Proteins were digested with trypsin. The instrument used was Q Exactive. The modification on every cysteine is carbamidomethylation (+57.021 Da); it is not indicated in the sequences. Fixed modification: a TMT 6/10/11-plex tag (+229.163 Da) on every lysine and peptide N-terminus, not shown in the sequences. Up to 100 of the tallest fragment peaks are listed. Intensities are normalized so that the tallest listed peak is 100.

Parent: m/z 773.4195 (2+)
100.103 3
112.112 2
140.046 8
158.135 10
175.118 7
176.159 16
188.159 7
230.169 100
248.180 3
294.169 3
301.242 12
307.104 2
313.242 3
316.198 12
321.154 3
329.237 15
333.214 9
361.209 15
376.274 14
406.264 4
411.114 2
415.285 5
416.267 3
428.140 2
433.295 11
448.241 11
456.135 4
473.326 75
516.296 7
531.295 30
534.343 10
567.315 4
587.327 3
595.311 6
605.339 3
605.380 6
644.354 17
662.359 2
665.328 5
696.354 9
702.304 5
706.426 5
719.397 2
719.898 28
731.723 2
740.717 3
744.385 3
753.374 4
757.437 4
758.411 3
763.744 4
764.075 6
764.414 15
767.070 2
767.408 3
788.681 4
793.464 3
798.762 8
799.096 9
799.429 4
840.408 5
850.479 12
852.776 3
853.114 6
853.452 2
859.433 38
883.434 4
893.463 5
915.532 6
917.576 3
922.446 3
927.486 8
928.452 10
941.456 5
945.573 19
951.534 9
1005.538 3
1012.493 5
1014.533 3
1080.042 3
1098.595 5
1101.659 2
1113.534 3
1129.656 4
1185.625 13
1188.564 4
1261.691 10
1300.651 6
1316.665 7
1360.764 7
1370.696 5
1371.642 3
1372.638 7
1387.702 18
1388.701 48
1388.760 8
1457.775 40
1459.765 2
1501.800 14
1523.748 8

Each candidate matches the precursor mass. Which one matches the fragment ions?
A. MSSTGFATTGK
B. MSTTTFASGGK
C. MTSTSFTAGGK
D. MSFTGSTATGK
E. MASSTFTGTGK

Answer D: MSFTGSTATGK. Looking at matched b and y ions, we get 11 for A, 7 for B, 5 for C, 19 for D and 7 for E.

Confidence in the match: 99%
Annotation: 230.169: tag ion, 333.214: a1, 361.209: b1, 376.274: y1, 415.285: y2-H2O, 416.267: y2-NH3, 433.295: y2, 448.241: b2, 534.343: y3, 567.315: a3, 595.311: b3, 605.380: y4, 696.354: b4, 706.426: y5, 753.374: b5, 764.414: precursor-H2O 2+, 793.464: y6, 840.408: b6, 850.479: y7, 941.456: b7, 951.534: y8, 1012.493: b8, 1098.595: y9, 1113.534: b9, 1185.625: y10